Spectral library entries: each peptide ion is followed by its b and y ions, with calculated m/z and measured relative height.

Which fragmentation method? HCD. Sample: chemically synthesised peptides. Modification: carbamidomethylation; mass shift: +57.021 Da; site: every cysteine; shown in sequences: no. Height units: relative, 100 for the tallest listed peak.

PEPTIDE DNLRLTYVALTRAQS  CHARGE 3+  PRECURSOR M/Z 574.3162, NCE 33
106.050	13	y(1)
230.077	4	b(2)
234.108	3	y(2)
338.193	3	y(6) 2+
357.201	4	b(6) 2+
438.732	5	b(7) 2+
461.247	14	y(4)
488.267	3	b(8) 2+
499.262	5	b(4)
523.785	2	b(9) 2+
562.294	70	y(5)
612.346	5	b(5)
675.378	60	y(6)
708.902	8	b(12) 2+
713.394	30	b(6)
744.420	3	b(13) 2+
746.416	100	y(7)
808.449	6	b(14) 2+
845.484	15	y(8)
876.457	80	b(7)
975.526	23	b(8)
1008.547	2	y(9)
1046.563	22	b(9)

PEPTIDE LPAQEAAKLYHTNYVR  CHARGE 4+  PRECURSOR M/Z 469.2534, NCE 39
175.119	83	y(1)
211.144	12	b(2)
274.187	14	y(2)
282.181	8	b(3)
395.204	25	y(6) 2+
437.251	25	y(3)
476.735	13	y(7) 2+
533.277	13	y(8) 2+
534.275	13	b(14) 3+
551.294	43	y(4)
597.325	26	y(9) 2+
610.320	6	b(6)
632.844	13	y(10) 2+
652.341	94	y(5)
732.883	10	y(12) 2+
789.400	85	y(6)
796.913	8	y(13) 2+
832.431	7	y(14) 2+
952.464	100	y(7)
1065.548	45	y(8)
1193.643	13	y(9)
1264.680	7	y(10)
1335.717	8	y(11)

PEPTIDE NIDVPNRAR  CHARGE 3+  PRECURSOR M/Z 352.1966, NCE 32
175.119	37	y(1)
228.134	2	b(2)
246.156	6	y(2)
258.654	4	y(4) 2+
307.180	100	y(5) 2+
356.714	88	y(6) 2+
405.217	4	b(7) 2+
414.228	53	y(7) 2+
470.770	4	y(8) 2+
516.300	2	y(4)
613.353	18	y(5)

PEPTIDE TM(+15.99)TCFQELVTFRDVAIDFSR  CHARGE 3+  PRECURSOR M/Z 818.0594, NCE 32
175.119	17	y(1)
249.090	30	b(2)
262.151	3	y(2)
350.138	12	b(3)
409.219	25	y(3)
524.246	3	y(4)
613.320	3	y(10) 2+
663.844	25	y(11) 2+
708.367	4	y(6)
713.378	13	y(12) 2+
769.920	27	y(13) 2+
807.436	8	y(7)
834.441	25	y(14) 2+
898.471	33	y(15) 2+
922.463	2	y(8)
972.005	54	y(16) 2+
1052.020	46	y(17) 2+
1102.544	100	y(18) 2+

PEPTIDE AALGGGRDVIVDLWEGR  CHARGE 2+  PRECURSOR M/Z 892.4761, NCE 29
175.119	12	y(1)
232.140	40	y(2)
256.166	4	b(3)
361.183	4	y(3)
547.262	6	y(4)
583.331	5	b(7)
660.346	100	y(5)
679.365	4	y(11) 2+
698.358	17	b(8)
736.386	4	y(13) 2+
775.373	10	y(6)
874.442	15	y(7)
910.510	5	b(10)
987.526	8	y(8)
1009.579	10	b(11)
1086.594	13	y(9)
1124.606	92	b(12)
1201.621	9	y(10)
1237.690	15	b(13)
1423.769	4	b(14)
1552.812	14	b(15)
1609.833	4	b(16)

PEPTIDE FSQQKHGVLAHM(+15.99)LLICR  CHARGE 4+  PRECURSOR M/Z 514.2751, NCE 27
175.119	2	y(1)
235.108	12	b(2)
335.150	6	y(2)
378.693	7	b(6) 2+
407.204	2	b(7) 2+
411.222	14	y(6) 2+
411.888	28	b(11) 3+
448.234	29	y(3)
456.738	5	b(8) 2+
460.900	59	b(12) 3+
479.260	13	y(12) 3+
479.752	9	y(7) 2+
498.594	18	b(13) 3+
513.280	1	b(9) 2+
515.270	5	y(8) 2+
536.289	6	b(14) 3+
548.799	9	b(10) 2+
561.318	42	y(4)
564.645	4	y(14) 3+
571.812	11	y(9) 2+
607.331	15	y(15) 3+
617.328	39	b(11) 2+
621.346	4	y(10) 2+
636.342	100	y(16) 3+
649.857	22	y(11) 2+
674.402	36	y(5)
690.846	7	b(12) 2+
718.387	9	y(12) 2+
747.388	2	b(13) 2+
782.434	2	y(13) 2+
803.930	2	b(14) 2+
821.437	10	y(6)
958.496	2	y(7)